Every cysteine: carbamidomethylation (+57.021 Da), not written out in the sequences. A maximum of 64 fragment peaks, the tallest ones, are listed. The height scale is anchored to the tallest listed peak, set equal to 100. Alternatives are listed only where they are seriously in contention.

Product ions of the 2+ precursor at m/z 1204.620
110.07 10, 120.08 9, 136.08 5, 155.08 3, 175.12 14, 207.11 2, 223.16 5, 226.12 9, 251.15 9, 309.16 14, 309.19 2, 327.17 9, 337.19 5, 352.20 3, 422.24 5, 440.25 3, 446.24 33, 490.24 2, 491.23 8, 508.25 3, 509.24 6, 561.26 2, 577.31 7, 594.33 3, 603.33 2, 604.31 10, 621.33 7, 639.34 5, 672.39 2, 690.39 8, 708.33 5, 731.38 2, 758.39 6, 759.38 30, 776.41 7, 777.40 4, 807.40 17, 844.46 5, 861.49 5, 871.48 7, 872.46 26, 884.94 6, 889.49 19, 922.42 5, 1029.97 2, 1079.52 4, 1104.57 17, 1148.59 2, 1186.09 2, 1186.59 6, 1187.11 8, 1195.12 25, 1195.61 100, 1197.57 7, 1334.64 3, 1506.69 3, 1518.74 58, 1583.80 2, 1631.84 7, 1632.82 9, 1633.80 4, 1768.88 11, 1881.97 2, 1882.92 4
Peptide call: QAPQTIHLPSGEILDVFDAAER picked at isotope +1 - highly likely
Modified residues: none
Elemental formula: C106H167N29O35
Calculated mass: 2406.2179 Da
From protein: Cytoplasmic aconitate hydratase (ACO1, P21399)
Taxon: Homo sapiens
Peak annotations: 110.07 [immonium H], 120.08 [immonium F], 175.12 [y1], 223.16 [internal IH-CO], 226.12 [internal PQ], 251.15 [internal IH], 309.16 [internal PQT-H2O], 327.17 [internal PQT], 352.20 [internal TIH], 440.25 [internal PQTI], 446.24 [y4], 508.25 [b5-H2O], 509.24 [b5-NH3], 561.26 [y5], 577.31 [internal PQTIH], 621.33 [b6-H2O], 639.34 [b6], 690.39 [internal PQTIHL], 708.33 [y6], 758.39 [b7-H2O], 759.38 [b7-NH3], 776.41 [b7], 807.40 [y7], 861.49 [a8], 871.48 [b8-H2O], 872.46 [b8-NH3], 884.94 [y16 2+], 889.49 [b8], 922.42 [y8], 1104.57 [y20 2+], 1148.59 [y10], 1195.12 [parent-H2O 2+], 1195.61 [parent-NH3 2+], 1334.64 [y12], 1518.74 [y14], 1583.80 [b15-NH3], 1631.84 [y15], 1768.88 [y16], 1881.97 [y17]

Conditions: Species: Homo sapiens. Experimental condition: material: prostate tissue, formalin-fixed paraffin-embedded; method: Super-SILAC spike-in standard, SAX fractionation, Q Exactive; extract: whole cell protein extract, FASP digest. For digestion, trypsin was used. Spectra were acquired by HCD fragmentation.